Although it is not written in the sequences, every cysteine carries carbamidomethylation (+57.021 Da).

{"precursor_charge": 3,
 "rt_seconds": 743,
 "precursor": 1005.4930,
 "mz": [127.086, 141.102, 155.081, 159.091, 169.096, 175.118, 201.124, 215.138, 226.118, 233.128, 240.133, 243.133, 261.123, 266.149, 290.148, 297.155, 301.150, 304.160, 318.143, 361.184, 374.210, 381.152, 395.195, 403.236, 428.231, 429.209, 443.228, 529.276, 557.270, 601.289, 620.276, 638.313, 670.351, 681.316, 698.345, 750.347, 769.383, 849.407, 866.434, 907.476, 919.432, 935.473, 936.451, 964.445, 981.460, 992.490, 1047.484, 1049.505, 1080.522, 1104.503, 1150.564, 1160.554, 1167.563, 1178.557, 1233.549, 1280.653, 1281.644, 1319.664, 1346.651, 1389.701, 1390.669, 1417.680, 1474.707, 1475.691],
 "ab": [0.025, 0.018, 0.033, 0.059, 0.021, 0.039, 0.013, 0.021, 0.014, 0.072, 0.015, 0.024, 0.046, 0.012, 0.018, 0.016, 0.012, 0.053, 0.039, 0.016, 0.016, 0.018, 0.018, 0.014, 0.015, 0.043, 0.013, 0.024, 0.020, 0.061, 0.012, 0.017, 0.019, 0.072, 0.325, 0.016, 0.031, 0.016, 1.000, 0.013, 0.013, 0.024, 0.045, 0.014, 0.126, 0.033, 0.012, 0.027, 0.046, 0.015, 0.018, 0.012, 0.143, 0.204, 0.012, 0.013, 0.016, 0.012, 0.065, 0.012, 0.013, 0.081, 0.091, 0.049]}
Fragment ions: 127.09 [int. GP-CO] | 141.10 [int. PA-CO] | 155.08 [int. GP] | 159.09 [immonium W] | 169.10 [int. PA] | 175.12 [y1] | 201.12 [int. LS] | 215.14 [a2] | 226.12 [int. AGP] | 233.13 [int. PY-CO] | 240.13 [int. PAA] | 243.13 [b2] | 261.12 [int. PY] | 266.15 [int. PAP] | 297.16 [int. PAAG] | 301.15 [y5++] | 304.16 [y2] | 318.14 [int. GPY] | 381.15 [int. HGGE] | 428.23 [int. WLQ] | 429.21 [b3] | 557.27 [int. EWLQ] | 601.29 [y5] | 638.31 [b11++] | 670.35 [b5] | 681.32 [y6-NH3] | 698.35 [y6] | 769.38 [y7] | 849.41 [y8-NH3] | 866.43 [y8] | 907.48 [a7] | 935.47 [b7] | 964.45 [y9-NH3] | 981.46 [y9] | 992.49 [b8] | 1049.51 [b9] | 1080.52 [y10] | 1150.56 [b22-NH3++] | 1160.55 [b10-H2O] | 1167.56 [y11] | 1178.56 [b10] | 1280.65 [y12] | 1346.65 [b12] | 1417.68 [b13] | 1474.71 [b14]
ID: LEWLQQHGGEPAAGPYLSVDPAPPAEER, 99%
Modifications: none | Molecular formula: C135H200N36O43 | Calculated monoisotopic mass: 3013.4570 Da | Mass error: +0.1 ppm | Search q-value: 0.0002 | Residues whose order the peaks leave open: L1-E2, L4-Q5, Q6-H7, P15-Y16, P24-E26

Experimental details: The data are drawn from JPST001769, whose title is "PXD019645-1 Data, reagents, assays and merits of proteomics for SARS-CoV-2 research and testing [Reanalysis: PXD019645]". The protease used was trypsin. The instrument used was Orbitrap Fusion Lumos.